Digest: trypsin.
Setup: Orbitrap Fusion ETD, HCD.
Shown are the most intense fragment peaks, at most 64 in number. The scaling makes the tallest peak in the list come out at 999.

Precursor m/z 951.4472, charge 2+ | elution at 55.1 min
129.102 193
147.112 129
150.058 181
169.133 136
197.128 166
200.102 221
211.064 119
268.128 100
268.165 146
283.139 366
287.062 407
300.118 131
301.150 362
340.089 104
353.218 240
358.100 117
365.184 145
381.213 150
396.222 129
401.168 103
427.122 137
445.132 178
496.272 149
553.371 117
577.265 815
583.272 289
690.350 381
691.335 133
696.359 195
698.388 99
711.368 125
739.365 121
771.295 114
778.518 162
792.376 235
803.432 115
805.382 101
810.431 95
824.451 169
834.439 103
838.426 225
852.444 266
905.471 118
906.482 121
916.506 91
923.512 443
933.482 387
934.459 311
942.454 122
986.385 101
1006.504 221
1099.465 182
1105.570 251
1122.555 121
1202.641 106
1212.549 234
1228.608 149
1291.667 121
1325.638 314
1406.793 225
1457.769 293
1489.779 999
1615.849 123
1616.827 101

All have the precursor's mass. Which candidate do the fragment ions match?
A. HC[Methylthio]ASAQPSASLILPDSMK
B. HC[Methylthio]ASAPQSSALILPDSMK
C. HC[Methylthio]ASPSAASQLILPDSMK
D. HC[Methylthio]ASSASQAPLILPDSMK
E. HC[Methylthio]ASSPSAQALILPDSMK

The answer is C. b and y ions that find a matching peak: 15 for A, 15 for B, 17 for C, 15 for D and 15 for E.

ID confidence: firm
Fragment ions: 129.102 is y1-18; 147.112 is y1; 287.062 is b2; 300.118 is internal PDS; 340.089 is b3-18; 358.100 is b3; 365.184 is y3; 427.122 is b4-18; 445.132 is b4; 577.265 is y5; 690.350 is y6; 771.295 is b8; 803.432 is y7; 916.506 is y8; 942.454 is parent-18^2; 986.385 is b10; 1099.465 is b11; 1202.641 is y11; 1212.549 is b12; 1325.638 is b13; 1457.769 is y14; 1615.849 is y16